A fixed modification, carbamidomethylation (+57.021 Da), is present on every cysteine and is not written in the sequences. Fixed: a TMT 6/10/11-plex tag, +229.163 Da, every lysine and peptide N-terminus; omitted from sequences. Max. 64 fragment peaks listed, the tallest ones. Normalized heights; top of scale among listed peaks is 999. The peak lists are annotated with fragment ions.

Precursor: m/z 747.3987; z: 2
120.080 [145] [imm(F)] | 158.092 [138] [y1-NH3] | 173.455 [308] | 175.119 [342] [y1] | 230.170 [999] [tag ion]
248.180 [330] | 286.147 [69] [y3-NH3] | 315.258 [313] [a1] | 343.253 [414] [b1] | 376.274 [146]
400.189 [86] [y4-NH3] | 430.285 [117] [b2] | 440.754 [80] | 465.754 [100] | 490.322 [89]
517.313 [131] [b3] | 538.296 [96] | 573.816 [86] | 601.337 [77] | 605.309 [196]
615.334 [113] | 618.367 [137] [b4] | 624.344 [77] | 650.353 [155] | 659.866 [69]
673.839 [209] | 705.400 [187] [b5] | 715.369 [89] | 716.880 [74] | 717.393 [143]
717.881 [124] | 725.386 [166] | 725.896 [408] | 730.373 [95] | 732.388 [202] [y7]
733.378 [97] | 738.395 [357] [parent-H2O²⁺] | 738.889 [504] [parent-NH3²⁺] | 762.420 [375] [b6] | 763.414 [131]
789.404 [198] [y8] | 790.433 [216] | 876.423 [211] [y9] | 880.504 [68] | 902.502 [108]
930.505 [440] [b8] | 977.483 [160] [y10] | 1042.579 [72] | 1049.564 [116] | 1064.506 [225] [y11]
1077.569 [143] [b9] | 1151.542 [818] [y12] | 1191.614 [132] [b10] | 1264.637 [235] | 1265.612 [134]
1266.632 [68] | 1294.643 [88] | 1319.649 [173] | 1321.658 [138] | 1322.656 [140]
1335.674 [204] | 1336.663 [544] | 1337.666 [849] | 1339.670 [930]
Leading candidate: LSSTSGPAFNAGR
ID confidence: almost certain, 99%
Alternative assignments: none
Mods: only the fixed ones; Calculated monoisotopic mass: 1492.7837 Da; Precursor error: -0.6 ppm; Intensity explained: 48%

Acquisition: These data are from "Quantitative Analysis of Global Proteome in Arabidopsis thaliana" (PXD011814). The sample under study is from Arabidopsis thaliana. Sample conditions: material: seedling. For digestion, trypsin was used. Fragment spectra were generated by HCD and measured on Q Exactive.